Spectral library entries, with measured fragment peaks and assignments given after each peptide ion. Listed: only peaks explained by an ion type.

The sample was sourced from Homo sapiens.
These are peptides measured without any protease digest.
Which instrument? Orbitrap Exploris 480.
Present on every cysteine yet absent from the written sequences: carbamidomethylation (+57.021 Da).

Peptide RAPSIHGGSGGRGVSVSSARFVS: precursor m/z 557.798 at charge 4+
106.0497 4 y1
110.0714 67 immonium H
120.0808 6 immonium F
331.6906 28 b6++
360.2024 9 b7++
388.7139 4 b8++
412.2299 9 b4
470.2574 3 y9++
492.6016 3 b16+++
497.3205 18 a5
525.3149 52 b5
553.2951 12 precursor-H2O++++
553.5433 19 precursor-NH3++++
553.7955 14 precursor-NH3++++ iso1
568.6246 33 y18+++
587.3041 4 b13-NH3++
666.3526 3 y6
667.6769 3 y21+++
683.3627 3 y14++
726.8844 5 y15++
753.3950 7 y7
755.3937 19 y16++
774.8969 3 y17-H2O++
783.9039 100 y17++
852.4459 11 y8
Reliability: 99%